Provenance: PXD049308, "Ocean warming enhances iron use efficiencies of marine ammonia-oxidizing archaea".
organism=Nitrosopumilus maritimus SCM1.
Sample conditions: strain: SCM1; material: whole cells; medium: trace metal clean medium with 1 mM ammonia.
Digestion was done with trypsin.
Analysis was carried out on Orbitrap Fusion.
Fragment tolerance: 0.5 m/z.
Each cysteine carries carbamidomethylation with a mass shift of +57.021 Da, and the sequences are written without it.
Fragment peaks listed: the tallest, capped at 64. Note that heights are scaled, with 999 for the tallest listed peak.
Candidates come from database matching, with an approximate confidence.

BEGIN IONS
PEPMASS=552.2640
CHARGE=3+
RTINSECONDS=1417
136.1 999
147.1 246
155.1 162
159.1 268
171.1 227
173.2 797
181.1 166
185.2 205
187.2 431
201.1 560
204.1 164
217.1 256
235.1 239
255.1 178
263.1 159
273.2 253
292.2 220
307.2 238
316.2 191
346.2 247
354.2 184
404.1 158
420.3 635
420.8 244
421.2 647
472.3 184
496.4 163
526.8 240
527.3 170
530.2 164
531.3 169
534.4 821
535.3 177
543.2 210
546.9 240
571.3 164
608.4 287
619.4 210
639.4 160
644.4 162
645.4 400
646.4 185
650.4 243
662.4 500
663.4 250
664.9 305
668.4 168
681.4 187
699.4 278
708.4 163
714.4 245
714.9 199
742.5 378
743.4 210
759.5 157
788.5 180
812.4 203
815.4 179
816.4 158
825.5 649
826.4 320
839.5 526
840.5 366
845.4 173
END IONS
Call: GNTVSEEIYQINCK (0.99)
Mods: only the fixed ones
Chemical formula: C69H111N19O26S
Calculated monoisotopic mass: 1653.7668 Da
Precursor error: +2.0 ppm
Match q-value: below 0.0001
Precursor neutral mass: 1653.770 Da
Fragment matches:
136.1: imm Y
534.4: y4
825.5: y6
421.2: y3
662.4: y5
645.4: y5-NH3
742.5: y12++
826.4: y6 13C
699.4: b7-H2O
273.2: b3
663.4: y5 13C
147.1: y1
307.2: y2
812.4: b8-H2O
646.4: y5-NH3 13C
354.2: b4-H2O
255.1: b3-H2O
535.3: y4 13C
644.4: y5-H2O
155.1: b2-NH3